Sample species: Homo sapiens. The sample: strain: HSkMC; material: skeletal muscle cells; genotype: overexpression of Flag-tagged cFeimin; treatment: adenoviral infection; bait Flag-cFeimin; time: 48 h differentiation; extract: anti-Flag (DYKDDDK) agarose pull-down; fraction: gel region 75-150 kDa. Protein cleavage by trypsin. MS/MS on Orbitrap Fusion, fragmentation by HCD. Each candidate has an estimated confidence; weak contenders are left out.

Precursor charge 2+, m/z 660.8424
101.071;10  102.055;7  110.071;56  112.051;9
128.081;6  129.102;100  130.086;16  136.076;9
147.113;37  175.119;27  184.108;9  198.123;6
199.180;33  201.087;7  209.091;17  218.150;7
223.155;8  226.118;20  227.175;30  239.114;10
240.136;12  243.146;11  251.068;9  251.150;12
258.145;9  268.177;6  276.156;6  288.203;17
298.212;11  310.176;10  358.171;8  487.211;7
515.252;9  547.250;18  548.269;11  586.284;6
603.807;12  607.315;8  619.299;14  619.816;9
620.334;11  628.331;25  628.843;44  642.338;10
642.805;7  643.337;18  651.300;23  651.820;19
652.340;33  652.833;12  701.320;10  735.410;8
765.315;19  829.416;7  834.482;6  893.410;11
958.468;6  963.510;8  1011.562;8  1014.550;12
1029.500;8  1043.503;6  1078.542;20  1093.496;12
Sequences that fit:
* NKDEVKAM(ox)IEK - very strong
Modifications: oxidation on M8; Formula: C55H97N15O20S; Calculated monoisotopic mass: 1319.6755 Da; Share of listed intensity explained: 38%; Cleavages seen: 7 of 10; Protein match: Poly [ADP-ribose] polymerase 1 (PARP1, P09874); Protein positions: 404-414; Measured neutral mass: 1319.670 Da; Order not shown by the fragments: N1-K2, A7-I9
Ion assignments:
101.071;10[n/a]  102.055;7[immonium E]  110.071;56[n/a]  112.051;9[n/a]
128.081;6[n/a]  129.102;100[y1-H2O]  130.086;16[y1-NH3]  136.076;9[n/a]
147.113;37[y1]  175.119;27[n/a]  184.108;9[n/a]  198.123;6[n/a]
199.180;33[n/a]  201.087;7[n/a]  209.091;17[n/a]  218.150;7[n/a]
223.155;8[n/a]  226.118;20[b2-NH3]  227.175;30[n/a]  239.114;10[n/a]
240.136;12[n/a]  243.146;11[b2]  251.068;9[n/a]  251.150;12[n/a]
258.145;9[y2-H2O]  268.177;6[n/a]  276.156;6[y2]  288.203;17[n/a]
298.212;11[n/a]  310.176;10[n/a]  358.171;8[b3]  487.211;7[b4]
515.252;9[n/a]  547.250;18[n/a]  548.269;11[n/a]  586.284;6[b5]
603.807;12[n/a]  607.315;8[y5]  619.299;14[n/a]  619.816;9[n/a]
620.334;11[n/a]  628.331;25[n/a]  628.843;44[precursor-CH4SO 2+]  642.338;10[n/a]
642.805;7[n/a]  643.337;18[n/a]  651.300;23[n/a]  651.820;19[n/a]
652.340;33[precursor-NH3 2+]  652.833;12[n/a]  701.320;10[n/a]  735.410;8[y6]
765.315;19[n/a]  829.416;7[n/a]  834.482;6[y7]  893.410;11[n/a]
958.468;6[n/a]  963.510;8[y8]  1011.562;8[n/a]  1014.550;12[y9-CH4SO]
1029.500;8[n/a]  1043.503;6[n/a]  1078.542;20[y9]  1093.496;12[n/a]